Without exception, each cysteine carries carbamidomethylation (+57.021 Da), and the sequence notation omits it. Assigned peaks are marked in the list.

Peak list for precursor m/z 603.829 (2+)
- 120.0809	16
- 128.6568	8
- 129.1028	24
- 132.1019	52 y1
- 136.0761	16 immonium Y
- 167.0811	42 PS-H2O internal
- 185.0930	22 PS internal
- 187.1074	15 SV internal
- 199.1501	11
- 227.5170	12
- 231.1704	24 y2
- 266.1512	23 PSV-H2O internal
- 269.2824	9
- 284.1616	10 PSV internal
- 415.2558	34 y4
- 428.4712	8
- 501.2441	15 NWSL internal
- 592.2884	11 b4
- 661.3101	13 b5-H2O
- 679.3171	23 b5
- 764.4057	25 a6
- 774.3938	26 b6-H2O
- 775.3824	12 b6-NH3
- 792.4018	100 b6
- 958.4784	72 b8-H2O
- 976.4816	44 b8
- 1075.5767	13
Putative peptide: KYNWSLPSVL
P(correct): 0.99
Could also be: none in contention
Mods: none
Monoisotopic mass: 1205.6445 Da
Matched intensity: 85%
Bonds covered: 5 of 9
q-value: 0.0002
Species: Saccharomyces cerevisiae
Peptide ends: one end was not made by the enzyme

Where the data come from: The sample derives from Saccharomyces cerevisiae. The sample: material: mitochondria. The protein sample was treated with trypsin for digestion. The peptides were measured on Orbitrap Exploris 480.